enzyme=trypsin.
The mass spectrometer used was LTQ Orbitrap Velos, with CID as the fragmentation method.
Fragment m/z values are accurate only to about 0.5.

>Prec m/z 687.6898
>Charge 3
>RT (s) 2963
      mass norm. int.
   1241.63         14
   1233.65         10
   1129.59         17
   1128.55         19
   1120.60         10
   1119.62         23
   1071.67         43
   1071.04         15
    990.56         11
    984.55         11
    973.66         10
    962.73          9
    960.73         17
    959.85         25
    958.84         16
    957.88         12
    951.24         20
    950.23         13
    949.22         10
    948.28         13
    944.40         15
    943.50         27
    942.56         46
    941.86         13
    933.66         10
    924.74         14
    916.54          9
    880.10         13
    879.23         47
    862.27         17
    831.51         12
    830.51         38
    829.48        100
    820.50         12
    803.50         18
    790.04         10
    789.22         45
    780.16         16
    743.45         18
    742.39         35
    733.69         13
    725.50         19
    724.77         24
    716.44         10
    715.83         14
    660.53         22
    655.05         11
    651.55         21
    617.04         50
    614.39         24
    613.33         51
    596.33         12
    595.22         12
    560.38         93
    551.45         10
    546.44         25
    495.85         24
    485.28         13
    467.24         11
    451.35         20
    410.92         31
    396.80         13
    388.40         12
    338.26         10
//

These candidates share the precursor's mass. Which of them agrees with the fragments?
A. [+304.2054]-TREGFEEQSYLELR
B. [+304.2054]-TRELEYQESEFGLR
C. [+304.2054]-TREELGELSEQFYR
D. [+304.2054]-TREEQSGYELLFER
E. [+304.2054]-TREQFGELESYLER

(C)
Counting the matched b and y ions gives 2 for A, 5 for B, 22 for C, 9 for D and 2 for E.

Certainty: 99%
Peak labels:
338.26 → y2
410.92 → b4(2+)
467.24 → y3-18 or b5(2+)
485.28 → y3
495.85 → b6(2+)
551.45 → b7-18(2+)
560.38 → b7(2+)
596.33 → y4-17
613.33 → y4
614.39 → y4 iso1
617.04 → b8(2+)
651.55 → b9-18(2+)
660.53 → b9(2+)
742.39 → y5
743.45 → y5 iso1
789.22 → b11(2+)
803.50 → b4-17
820.50 → b4
829.48 → y6
830.51 → y6 iso1
916.54 → b5-17
933.66 → b5
942.56 → y7
943.50 → y7 iso1
990.56 → b6
1071.67 → y8
1119.62 → b7
1120.60 → b7 iso1
1128.55 → y9
1129.59 → y9 iso1
1241.63 → y10